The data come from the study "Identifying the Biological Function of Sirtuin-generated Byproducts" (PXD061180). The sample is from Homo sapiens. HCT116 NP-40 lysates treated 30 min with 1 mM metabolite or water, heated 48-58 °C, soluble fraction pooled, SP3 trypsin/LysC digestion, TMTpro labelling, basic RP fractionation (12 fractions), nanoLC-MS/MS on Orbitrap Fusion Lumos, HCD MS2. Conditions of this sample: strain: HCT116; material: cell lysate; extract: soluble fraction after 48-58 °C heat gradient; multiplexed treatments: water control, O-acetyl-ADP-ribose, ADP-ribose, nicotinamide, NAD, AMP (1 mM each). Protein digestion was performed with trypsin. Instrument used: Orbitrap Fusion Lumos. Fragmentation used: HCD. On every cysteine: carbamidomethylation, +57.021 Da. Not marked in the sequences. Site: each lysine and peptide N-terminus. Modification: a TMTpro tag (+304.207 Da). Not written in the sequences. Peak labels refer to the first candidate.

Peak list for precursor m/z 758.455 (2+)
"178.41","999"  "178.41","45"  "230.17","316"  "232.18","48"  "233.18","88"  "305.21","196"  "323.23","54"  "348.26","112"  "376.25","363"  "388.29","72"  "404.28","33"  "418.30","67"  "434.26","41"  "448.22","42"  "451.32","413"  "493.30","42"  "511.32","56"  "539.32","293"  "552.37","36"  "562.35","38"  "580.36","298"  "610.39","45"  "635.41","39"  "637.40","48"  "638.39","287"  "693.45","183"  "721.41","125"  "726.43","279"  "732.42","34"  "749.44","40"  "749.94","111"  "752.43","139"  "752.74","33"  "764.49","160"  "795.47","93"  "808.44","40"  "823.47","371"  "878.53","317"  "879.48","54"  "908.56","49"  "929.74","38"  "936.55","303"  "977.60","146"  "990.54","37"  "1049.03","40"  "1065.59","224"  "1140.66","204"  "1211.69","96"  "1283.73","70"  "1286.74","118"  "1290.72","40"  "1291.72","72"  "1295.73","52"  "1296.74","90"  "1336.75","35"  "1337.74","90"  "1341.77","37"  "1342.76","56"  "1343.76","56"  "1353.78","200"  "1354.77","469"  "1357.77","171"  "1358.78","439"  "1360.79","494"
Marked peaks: 451.32 = y1 +K; 580.36 = y2 +E; 693.45 = y3 +I; 764.49 = y4 +A; 878.53 = y5 +N; 977.60 = y6 +V; 1140.66 = y7 +Y; 376.25 = b1 +A; 539.32 = b2 +Y; 638.39 = b3 +V; 752.43 = b4 +N; 823.47 = b5 +A; 936.55 = b6 +I; 1065.59 = b7 +E; 562.35 = y2-H2O; 348.26 = a1; 511.32 = a2; 610.39 = a3; 795.47 = a5; 908.56 = a6; 749.94 = precursor-NH3^2+; 448.22 = int YVNA; 305.21 = tag ion
Proposed sequence: AYVNAIEK - confident, 99%
Modified residues: only the fixed ones | Chemical formula: C57[13C]14H116N12[15N]4O19 | Matched intensity: 46% | Bonds covered: 7 of 7 | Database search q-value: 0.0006 | Measured neutral mass: 1514.895 Da